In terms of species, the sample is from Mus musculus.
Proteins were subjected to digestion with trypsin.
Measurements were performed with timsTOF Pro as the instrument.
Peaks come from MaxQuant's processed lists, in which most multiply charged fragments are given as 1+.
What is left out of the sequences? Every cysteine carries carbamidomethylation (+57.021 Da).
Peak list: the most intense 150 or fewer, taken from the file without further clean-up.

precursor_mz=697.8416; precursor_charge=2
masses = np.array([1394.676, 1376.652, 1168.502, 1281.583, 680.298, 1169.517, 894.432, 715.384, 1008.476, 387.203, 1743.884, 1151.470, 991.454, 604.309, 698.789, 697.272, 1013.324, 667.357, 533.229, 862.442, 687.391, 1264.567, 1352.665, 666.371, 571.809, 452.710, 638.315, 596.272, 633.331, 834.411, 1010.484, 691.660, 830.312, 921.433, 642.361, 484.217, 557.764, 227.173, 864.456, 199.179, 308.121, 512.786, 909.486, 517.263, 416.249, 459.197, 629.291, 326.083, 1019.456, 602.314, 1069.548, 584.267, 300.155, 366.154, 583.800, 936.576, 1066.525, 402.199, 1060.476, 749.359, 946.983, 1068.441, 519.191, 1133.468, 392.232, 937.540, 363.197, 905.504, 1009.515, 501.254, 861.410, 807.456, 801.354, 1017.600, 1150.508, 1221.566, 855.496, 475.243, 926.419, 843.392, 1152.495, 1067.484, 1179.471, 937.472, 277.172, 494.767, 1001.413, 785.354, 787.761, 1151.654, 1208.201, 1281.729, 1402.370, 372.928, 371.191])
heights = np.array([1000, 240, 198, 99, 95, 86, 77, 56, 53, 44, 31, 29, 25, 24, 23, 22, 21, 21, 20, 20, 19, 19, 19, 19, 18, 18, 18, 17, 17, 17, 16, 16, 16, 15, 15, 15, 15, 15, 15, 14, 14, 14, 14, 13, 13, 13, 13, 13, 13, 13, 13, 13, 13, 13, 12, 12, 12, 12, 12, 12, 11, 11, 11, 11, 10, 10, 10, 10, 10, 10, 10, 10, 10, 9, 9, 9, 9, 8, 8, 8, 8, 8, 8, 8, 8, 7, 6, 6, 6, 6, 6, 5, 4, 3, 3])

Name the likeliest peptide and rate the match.
IICNK[hydroxyisobutyryl]FDNER
Chance of being right: 90%

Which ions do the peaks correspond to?
y(4) 533.229
y(5) 680.298
y(6) 894.432
y(7) 1008.476
y(8) 1168.502
y(9) 1281.583
b(2) 227.173
b(3) 387.203
b(4) 501.254
b(5) 715.384
b(6) 862.442
y(7)-NH3 991.454
y(8)-H2O 1150.508
y(8)-NH3 1151.470
y(9)-NH3 1264.567
b(4)-NH3 484.217
a(2) 199.179
p 1394.676